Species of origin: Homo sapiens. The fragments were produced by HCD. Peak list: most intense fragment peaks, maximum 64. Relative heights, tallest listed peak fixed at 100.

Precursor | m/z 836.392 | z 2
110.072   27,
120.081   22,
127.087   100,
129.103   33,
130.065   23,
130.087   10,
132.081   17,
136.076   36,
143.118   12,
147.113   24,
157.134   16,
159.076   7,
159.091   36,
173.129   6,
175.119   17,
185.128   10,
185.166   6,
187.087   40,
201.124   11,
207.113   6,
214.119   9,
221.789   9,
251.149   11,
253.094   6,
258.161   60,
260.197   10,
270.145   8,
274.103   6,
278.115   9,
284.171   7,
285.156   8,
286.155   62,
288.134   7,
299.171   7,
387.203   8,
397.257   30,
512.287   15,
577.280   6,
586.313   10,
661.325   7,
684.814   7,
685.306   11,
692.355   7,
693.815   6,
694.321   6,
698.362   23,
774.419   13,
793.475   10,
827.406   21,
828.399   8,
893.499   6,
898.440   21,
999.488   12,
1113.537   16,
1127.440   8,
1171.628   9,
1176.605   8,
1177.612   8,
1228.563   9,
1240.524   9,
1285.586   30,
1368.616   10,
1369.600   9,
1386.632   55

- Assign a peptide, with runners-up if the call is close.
  - VWTGDNTAEWDHLK (confidence 99%)

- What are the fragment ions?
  {"H immonium": 110.072, "y1-H2O": 129.103, "y1-NH3": 130.087, "y1": 147.113, "int. TG": 159.076, "W immonium": 159.091, "int. HL": 251.149, "int. DH": 253.094, "a2": 258.161, "y2": 260.197, "int. TGD": 274.103, "b2": 286.155, "int. WT": 288.134, "b3": 387.203, "y3": 397.257, "y4": 512.287, "y12-H2O^2": 684.814, "y12-NH3^2": 685.306, "y12^2": 693.815, "y12^2+i": 694.321, "y5": 698.362, "y6": 827.406, "y7": 898.440, "y8": 999.488, "y9": 1113.537, "y10": 1228.563, "y11": 1285.586, "y12-H2O": 1368.616, "y12-NH3": 1369.600, "y12": 1386.632}

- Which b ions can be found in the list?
  b2 and b3.

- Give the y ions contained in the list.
  y1, y2, y3, y4, y5, y6, y7, y8, y9, y10, y11 and y12.

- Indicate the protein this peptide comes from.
  Neutral alpha-glucosidase AB (GANAB, Q14697), residues 614 to 627.